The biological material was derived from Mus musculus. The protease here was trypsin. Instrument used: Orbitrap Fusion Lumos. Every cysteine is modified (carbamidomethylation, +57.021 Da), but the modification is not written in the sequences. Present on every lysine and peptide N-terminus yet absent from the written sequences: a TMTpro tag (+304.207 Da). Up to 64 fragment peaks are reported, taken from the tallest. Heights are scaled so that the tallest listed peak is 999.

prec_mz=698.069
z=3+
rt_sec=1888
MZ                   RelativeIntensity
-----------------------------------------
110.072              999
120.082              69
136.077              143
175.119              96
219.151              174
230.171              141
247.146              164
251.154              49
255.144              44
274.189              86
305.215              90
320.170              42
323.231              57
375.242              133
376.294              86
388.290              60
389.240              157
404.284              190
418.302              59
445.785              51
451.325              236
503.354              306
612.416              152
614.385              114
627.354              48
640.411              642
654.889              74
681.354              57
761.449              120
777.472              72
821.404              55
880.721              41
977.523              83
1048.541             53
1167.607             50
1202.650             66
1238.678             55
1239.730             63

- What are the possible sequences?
  VVHHLGPATDFYK, 99%

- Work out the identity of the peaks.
  - 451.325: y1 +K
- 614.385: y2 +Y
- 761.449: y3 +F
- 977.523: y5 +TD
- 1202.650: y8 +GPA
- 404.284: b1 +V
- 503.354: b2 +V
- 640.411: b3 +H
- 777.472: b4 +H
- 389.240: b4^2+
- 445.785: b5^2+ +L
- 376.294: a1
- 612.416: a3
- 110.072: immonium H
- 120.082: immonium F
- 136.077: immonium Y
- 305.215: whole tag

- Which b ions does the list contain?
  b1, b2, b3, b4 and b5.

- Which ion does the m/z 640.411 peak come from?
  m/z 640.411 corresponds to b3, i.e. the first 3 residues (VVH), charge 1+.

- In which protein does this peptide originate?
  SEC24 homolog B, COPII coat complex component (Sec24b, Q80ZX0), residues 820 to 832.